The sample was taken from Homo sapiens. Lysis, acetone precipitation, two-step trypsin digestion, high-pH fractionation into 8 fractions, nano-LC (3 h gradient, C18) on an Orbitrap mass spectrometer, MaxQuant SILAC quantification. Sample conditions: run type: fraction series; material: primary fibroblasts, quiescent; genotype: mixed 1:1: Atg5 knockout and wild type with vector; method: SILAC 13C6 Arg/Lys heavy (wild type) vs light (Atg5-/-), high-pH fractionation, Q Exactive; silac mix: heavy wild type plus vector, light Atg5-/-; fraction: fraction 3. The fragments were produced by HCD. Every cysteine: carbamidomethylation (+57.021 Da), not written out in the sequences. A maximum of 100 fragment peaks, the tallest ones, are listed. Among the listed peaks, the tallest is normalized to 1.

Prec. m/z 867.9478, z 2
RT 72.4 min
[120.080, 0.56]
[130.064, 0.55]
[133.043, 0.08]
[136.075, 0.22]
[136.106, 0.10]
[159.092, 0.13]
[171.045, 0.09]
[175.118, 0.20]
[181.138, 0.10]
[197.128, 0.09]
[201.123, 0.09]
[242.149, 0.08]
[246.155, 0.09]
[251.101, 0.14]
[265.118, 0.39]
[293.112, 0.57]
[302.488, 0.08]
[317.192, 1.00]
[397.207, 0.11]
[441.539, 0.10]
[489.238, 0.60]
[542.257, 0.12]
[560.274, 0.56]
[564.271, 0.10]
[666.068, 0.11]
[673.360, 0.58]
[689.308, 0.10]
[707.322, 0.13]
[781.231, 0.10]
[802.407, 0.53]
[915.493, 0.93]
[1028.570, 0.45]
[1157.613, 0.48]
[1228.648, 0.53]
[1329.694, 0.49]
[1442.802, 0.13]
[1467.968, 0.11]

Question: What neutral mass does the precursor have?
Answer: With 1.00728 as the proton mass, (m/z − 1.00728) × 2 = 1733.881 Da.

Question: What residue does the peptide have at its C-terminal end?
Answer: R = arginine.

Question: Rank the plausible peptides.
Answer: EYLTAEILELAGN[+0.9840]AAR
Confidence in the match: confident

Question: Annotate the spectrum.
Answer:
  136.075 immonium Y
  175.118 y1
  242.149 internal LAG
  246.155 y2
  265.118 a2
  293.112 b2
  317.192 y3
  489.238 y5
  560.274 y6
  673.360 y7
  689.308 b6-H2O
  707.322 b6
  802.407 y8
  915.493 y9
  1028.570 y10
  1157.613 y11
  1228.648 y12
  1329.694 y13

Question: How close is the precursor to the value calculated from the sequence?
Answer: The error is -1.5 ppm, given a calculated m/z of 867.9491.